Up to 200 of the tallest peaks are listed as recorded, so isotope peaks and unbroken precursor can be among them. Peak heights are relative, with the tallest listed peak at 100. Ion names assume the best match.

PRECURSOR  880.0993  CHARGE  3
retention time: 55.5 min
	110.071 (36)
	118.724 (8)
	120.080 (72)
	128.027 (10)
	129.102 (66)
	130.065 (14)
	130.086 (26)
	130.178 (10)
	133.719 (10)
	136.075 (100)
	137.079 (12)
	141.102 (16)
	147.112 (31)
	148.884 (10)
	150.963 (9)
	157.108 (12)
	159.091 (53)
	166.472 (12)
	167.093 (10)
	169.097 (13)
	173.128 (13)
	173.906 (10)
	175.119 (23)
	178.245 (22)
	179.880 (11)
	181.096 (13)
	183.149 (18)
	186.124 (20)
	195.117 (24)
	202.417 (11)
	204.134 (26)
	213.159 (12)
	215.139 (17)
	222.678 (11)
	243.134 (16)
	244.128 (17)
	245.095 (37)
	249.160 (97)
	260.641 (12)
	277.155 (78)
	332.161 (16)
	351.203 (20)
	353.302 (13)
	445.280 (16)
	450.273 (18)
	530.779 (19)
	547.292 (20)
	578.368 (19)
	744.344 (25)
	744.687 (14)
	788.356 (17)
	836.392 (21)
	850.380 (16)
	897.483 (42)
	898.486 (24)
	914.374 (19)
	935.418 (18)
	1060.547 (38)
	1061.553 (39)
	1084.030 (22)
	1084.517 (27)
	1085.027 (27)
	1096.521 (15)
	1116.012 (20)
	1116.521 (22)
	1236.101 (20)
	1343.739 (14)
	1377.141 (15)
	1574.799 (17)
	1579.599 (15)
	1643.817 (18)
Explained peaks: [(147.112, "y1 +K"), (204.134, "y2 +G"), (351.203, "y3 +F"), (450.273, "y4 +V"), (578.368, "y5 +K"), (897.483, "y8 +GFD"), (1060.547, "y9 +Y"), (530.779, "y9^2"), (277.155, "b2 +IY"), (129.102, "y1-H2O"), (130.086, "y1-NH3"), (186.124, "y2-H2O"), (249.160, "a2"), (244.128, "int(DK)"), (120.080, "imm(F)"), (136.075, "imm(Y)"), (159.091, "imm(W)"), (137.079, "imm(Y) isotope"), (898.486, "y8 isotope"), (1061.553, "y9 isotope")]
Candidate peptides:
  IYLPMVGMMGIDWAYGFDKVFGK	good, 90%
Molecular formula: C126H184N26O30S3 | Calculated monoisotopic mass: 2637.2834 Da | Precursor error: -2.8 ppm | Matched intensity: 49% | Backbone bonds with an ion: 8 of 22 | Precursor neutral mass: 2637.276 Da

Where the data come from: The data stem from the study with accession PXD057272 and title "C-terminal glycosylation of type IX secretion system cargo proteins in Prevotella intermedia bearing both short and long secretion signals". Sample organism: Prevotella intermedia ATCC 25611 = DSM 20706. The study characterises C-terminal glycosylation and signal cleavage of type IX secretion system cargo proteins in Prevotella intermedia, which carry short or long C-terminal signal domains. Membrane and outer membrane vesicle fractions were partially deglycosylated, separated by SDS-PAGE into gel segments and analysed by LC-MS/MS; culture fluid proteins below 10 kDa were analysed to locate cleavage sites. The sample: strain: ATCC 25611; medium: brain-heart infusion and tryptic soy broth with hemin, vitamin K and cysteine; time: 24 h growth. The proteins had been digested by trypsin. Data acquired on Orbitrap Fusion Lumos.